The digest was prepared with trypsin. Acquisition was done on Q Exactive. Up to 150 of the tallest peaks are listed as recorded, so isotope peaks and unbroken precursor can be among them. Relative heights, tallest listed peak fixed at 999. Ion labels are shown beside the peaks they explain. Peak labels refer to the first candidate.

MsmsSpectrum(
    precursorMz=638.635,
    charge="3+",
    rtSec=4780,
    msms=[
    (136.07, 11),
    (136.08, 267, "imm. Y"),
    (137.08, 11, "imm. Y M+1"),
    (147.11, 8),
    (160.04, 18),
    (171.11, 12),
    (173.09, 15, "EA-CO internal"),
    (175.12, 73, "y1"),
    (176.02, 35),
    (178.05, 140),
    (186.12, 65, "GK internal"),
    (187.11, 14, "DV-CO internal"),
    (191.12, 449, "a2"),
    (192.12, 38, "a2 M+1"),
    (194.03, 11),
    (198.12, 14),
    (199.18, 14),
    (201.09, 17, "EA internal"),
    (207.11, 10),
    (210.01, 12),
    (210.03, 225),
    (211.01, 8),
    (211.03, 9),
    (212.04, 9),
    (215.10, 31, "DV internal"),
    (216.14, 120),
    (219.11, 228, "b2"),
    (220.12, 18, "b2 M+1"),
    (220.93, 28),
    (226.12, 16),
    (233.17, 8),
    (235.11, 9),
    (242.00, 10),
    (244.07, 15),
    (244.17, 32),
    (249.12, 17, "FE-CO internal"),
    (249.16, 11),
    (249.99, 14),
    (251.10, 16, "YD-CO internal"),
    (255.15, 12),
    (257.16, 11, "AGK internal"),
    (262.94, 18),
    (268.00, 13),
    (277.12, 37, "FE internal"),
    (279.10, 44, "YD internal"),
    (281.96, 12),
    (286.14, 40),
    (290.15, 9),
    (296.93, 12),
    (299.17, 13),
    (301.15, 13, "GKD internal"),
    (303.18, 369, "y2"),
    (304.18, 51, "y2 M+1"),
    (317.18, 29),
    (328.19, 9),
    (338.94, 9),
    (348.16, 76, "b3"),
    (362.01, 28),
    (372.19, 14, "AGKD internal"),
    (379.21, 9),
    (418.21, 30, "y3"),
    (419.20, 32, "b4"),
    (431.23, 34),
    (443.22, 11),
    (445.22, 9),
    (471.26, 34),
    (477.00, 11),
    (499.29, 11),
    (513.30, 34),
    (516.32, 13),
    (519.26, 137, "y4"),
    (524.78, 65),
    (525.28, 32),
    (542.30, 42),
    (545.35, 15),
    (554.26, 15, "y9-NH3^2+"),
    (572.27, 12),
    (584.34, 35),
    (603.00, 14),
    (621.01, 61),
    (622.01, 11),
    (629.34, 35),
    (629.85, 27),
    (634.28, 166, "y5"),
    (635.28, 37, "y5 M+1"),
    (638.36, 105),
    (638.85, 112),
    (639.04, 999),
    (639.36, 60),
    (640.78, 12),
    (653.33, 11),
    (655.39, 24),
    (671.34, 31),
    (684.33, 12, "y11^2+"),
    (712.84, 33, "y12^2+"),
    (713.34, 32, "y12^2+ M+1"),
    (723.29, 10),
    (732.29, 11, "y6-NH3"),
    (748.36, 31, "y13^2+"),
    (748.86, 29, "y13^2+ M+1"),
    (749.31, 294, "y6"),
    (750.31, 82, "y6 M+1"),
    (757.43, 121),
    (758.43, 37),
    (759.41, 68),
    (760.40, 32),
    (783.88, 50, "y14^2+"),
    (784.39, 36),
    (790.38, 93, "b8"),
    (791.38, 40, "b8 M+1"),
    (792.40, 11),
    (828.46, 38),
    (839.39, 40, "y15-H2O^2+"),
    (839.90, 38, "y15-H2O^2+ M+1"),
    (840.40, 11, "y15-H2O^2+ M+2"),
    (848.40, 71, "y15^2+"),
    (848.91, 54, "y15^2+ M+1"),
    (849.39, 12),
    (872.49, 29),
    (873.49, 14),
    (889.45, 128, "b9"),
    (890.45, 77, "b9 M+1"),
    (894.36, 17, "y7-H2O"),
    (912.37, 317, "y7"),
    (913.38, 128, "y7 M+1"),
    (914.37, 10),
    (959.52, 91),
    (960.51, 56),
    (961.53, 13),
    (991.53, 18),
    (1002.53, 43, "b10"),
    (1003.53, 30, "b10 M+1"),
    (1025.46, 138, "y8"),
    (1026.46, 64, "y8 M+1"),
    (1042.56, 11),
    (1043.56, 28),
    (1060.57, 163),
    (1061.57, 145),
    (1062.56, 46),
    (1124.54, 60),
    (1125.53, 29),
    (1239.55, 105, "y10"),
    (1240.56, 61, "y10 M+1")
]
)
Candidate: AFEAAGKDVLYDDTDQR [99%]
Molecular formula: C82H124N22O31
Monoisotopic mass: 1912.8803 Da
Explained intensity: 52%
Bond coverage: 15 of 16
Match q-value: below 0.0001
Neutral mass: 1912.883 Da